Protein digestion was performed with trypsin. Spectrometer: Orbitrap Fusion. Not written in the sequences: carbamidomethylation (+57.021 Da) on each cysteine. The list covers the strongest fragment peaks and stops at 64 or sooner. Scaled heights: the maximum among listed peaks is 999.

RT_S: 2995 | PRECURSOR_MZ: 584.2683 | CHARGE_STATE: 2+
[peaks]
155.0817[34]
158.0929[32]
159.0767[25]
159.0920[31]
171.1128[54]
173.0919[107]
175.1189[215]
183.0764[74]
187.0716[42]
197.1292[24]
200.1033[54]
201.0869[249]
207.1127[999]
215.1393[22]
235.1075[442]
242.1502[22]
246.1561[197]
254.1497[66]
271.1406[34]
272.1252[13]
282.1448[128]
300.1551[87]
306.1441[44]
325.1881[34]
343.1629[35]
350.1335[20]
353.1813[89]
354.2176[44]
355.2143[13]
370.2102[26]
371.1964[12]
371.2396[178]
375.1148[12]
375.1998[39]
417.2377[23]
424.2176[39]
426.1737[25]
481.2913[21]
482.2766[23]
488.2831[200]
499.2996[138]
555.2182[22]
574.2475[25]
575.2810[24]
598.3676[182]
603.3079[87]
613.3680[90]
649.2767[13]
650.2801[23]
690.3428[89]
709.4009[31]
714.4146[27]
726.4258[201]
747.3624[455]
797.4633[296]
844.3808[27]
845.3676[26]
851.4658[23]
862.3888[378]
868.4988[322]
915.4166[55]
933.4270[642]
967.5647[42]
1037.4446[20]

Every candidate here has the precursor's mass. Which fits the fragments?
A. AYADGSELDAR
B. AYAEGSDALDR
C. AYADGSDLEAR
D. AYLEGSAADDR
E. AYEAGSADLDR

C fits best. Ion types: b and y; matched: 9 for A, 5 for B, 11 for C, 3 for D and 4 for E.

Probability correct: 99%
Fragment matches: 175.1189 is y1 | 246.1561 is y2 | 375.1998 is y3 | 488.2831 is y4 | 603.3079 is y5 | 690.3428 is y6 | 747.3624 is y7 | 862.3888 is y8 | 933.4270 is y9 | 235.1075 is b2 | 306.1441 is b3 | 158.0929 is y1-17 | 844.3808 is y8-18 | 845.3676 is y8-17 | 915.4166 is y9-18 | 207.1127 is a2 | 159.0767 is int. AD-28 | 187.0716 is int. AD | 350.1335 is int. YAD | 375.1148 is int. DGSD
Another precursor seems to contribute: EAVAAQVQPVR/2 at m/z 584.33, with 201.0869 is b2 | 300.1551 is b3 | 371.2396 is y3 | 499.2996 is y4 | 598.3676 is y5 | 726.4258 is y6 | 797.4633 is y7 | 868.4988 is y8 | 967.5647 is y9